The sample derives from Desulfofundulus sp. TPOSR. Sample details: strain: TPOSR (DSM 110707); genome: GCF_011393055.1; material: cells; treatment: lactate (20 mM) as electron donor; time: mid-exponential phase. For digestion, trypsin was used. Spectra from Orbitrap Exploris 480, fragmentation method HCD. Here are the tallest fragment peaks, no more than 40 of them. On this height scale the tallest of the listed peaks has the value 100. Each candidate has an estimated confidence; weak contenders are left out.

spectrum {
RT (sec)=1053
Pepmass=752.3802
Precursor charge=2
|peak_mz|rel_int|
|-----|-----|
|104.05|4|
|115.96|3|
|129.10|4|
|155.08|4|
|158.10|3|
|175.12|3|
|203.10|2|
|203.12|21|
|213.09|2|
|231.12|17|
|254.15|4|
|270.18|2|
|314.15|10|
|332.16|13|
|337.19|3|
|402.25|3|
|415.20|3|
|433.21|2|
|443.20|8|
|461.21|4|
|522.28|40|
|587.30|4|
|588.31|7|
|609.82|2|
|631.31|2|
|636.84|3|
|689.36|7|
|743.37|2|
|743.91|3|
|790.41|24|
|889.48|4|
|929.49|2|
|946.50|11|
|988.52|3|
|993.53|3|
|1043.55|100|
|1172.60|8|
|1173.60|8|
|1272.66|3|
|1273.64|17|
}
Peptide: MVTEPGVTTGEVQR
Probability correct: 0.99
Modifications: none | Molecular formula: C62H106N18O23S | Mass error: +4.0 ppm | Bond coverage: 10 of 13 | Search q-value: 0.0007 | Order not shown by the fragments: M1-V2, G10-E11, V12-Q13
Labelled peaks: Imm-M 104.05, int(PG) 155.08, y1 175.12, int(TT) 203.10, a2 203.12, b2 231.12, int(PGV) 254.15, b3-H2O 314.15, b3 332.16, y3 402.25, a4 433.21, b4-H2O 443.20, b4 461.21, y10²⁺ 522.28, y5 588.31, y6 689.36, p-H2O²⁺ 743.37, y7 790.41, y8 889.48, y9 946.50, y10 1043.55, y11 1172.60, y11 isotope 1173.60, y12 1273.64